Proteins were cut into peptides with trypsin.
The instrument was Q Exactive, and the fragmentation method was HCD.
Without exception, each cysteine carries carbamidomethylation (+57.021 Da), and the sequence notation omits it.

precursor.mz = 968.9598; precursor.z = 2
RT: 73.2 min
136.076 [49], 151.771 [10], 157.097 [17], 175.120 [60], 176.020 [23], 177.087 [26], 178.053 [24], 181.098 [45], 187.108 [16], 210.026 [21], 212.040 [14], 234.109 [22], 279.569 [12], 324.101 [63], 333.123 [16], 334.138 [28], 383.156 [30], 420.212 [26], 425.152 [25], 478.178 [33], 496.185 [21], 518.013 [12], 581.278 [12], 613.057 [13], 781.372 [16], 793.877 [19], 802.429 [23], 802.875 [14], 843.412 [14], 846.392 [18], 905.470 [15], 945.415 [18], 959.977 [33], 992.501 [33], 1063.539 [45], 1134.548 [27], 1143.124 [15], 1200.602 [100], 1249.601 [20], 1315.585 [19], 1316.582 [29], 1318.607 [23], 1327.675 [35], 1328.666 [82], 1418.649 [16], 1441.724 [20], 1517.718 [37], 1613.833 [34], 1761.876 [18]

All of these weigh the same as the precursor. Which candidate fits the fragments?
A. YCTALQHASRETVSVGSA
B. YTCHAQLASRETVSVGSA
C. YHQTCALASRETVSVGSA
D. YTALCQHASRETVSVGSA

YCTALQHASRETVSVGSA (A). Matched b and y ions per candidate: 17 for A, 11 for B, 10 for C and 12 for D.

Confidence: very high
Fragment assignments: 177.09 -> y2 | 234.11 -> y3 | 420.21 -> y5 | 905.47 -> y9 | 992.50 -> y10 | 1063.54 -> y11 | 1200.60 -> y12 | 1328.67 -> y13 | 1441.72 -> y14 | 1613.83 -> y16 | 324.10 -> b2 | 425.15 -> b3 | 496.19 -> b4 | 945.42 -> b8 | 1418.65 -> b12 | 1517.72 -> b13 | 802.88 -> b14++ | 478.18 -> b4-H2O | 793.88 -> b14-H2O++ | 843.41 -> b15-H2O++ | 959.98 -> parent-H2O++ | 157.10 -> internal VG | 187.11 -> internal VS | 333.12 -> internal CTA | 136.08 -> imm(Y)